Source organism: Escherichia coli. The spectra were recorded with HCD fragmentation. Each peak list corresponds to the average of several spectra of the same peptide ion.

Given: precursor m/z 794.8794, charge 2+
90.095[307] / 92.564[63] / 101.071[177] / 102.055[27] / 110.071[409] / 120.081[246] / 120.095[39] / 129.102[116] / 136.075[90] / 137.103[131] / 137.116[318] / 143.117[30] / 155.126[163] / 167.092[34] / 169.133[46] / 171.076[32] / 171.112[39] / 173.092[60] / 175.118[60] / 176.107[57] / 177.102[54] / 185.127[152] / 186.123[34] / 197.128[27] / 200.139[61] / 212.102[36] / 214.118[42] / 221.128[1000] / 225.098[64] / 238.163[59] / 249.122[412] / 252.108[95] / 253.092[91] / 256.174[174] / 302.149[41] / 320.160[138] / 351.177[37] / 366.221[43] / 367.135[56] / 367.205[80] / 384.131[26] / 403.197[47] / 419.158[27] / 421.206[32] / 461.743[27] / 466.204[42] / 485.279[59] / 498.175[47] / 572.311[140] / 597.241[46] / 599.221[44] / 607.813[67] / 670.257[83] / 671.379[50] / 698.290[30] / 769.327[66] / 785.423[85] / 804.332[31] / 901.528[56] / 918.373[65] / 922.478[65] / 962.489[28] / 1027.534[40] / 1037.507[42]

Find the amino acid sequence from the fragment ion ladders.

The neutral mass of the precursor (m/z 794.8794, 2+) is 1587.744 Da.

y ions in order from the C-terminus, measured from water plus a proton (19.018):
y1 155.126: +136.108 = K(+8.01)
y2 256.174: +101.048 = T
y4 485.279: +229.105 = possibly Q + T
y5 572.311: +87.032 = S
y6 671.379: +99.068 = V
y7 785.423: +114.044 = N
y8 922.478: +137.055 = H
y9 1037.507: +115.029 = D
From the last y ion to the intact peptide (MH+): 551.24 = unidentified residues

From a start of one proton (1.007), the b ions read from the N-terminal end:
b2 249.122: +248.115 = possibly F + T
b3 320.160: +71.038 = A
b4 421.206: +101.046 = T
b? 804.332: +383.126 = unidentified residues
b? 918.373: +114.041 = N

From b 421.206, y 1037.507 and the neutral mass: 131.05 = M

Result: (248.115 Da)ATMDHNVS(229.105 Da)TK[Label:13C(6)15N(2)], incomplete where a mass is shown.

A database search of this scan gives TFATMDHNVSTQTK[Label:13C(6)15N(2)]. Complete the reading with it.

TF weighs 248.116, for the gap of 248.115.
TQ weighs 229.106, for the gap of 229.105.
Its calculated mass is 1587.744 Da, and the precursor gives 1587.744.

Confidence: firm
Peak identities: immonium Q (101.071) | immonium H (110.071) | immonium F (120.081) | y1-18 (137.116) | y1 (155.126) | int. AT (173.092) | int. NV-28 (186.123) | int. NV (214.118) | a2 (221.128) | int. DH-28 (225.098) | y2-18 (238.163) | b2 (249.122) | int. HN (252.108) | int. DH (253.092) | y2 (256.174) | b3-18 (302.149) | b3 (320.160) | int. HNV (351.177) | y3-18 (366.221) | int. DHN (367.135) | y3-17 (367.205) | int. MDH (384.131) | b4-18 (403.197) | int. ATMD (419.158) | b4 (421.206) | y8^2 (461.743) | int. DHNV (466.204) | y4 (485.279) | int. MDHN (498.175) | y5 (572.311) | y6 (671.379) | y7 (785.423) | b7 (804.332) | b8 (918.373) | y8 (922.478) | y9 (1037.507)